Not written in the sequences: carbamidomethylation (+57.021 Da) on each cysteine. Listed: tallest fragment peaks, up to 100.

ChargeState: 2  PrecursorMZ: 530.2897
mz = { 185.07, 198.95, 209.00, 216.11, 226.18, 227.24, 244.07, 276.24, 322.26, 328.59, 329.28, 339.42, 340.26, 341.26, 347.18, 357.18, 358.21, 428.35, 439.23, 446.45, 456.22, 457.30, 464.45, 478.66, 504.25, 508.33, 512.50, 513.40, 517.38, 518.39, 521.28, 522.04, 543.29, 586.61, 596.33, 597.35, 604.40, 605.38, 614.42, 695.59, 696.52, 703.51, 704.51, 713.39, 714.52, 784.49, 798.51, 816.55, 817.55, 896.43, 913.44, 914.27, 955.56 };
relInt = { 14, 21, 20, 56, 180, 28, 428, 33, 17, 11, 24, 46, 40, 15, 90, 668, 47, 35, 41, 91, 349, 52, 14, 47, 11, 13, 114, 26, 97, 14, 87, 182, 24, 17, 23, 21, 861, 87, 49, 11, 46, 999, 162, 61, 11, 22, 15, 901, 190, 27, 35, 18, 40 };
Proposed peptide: NELVSAVAEK (very strong)
Monoisotopic mass: 1058.5608 Da | Error: +3.8 ppm | Explained intensity: 89% | Order not shown by the fragments: N1-E2
Peak labels: 276.24 (y(2)), 347.18 (y(3)), 446.45 (y(4)), 517.38 (y(5)), 604.40 (y(6)), 703.51 (y(7)), 816.55 (y(8)), 244.07 (b(2)), 357.18 (b(3)), 456.22 (b(4)), 543.29 (b(5)), 614.42 (b(6)), 713.39 (b(7)), 784.49 (b(8)), 913.44 (b(9)), 226.18 (b(2)-H2O), 339.42 (b(3)-H2O), 439.23 (b(4)-NH3), 596.33 (b(6)-H2O), 696.52 (b(7)-NH3), 896.43 (b(9)-NH3), 216.11 (a(2)), 521.28 (precursor-H2O++), 358.21 (b(3) M+1), 457.30 (b(4) M+1), 518.39 (y(5) M+1), 605.38 (y(6) M+1), 704.51 (y(7) M+1), 714.52 (b(7) M+1), 817.55 (y(8) M+1), 914.27 (b(9) M+1)

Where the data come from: Bacteroids purified from nodules, proteins acetone-precipitated, reduced, alkylated, digested with trypsin/Lys-C, spiked with Hi3 Phos B standard; nanoACQUITY UPLC 100 min gradient, LTQ-Orbitrap. The sample: material: root nodule bacteroids. Digestion protease: trypsin. The spectra come from LTQ Orbitrap, and fragmentation was by CID. Expect fragment mass errors of up to 0.5 m/z.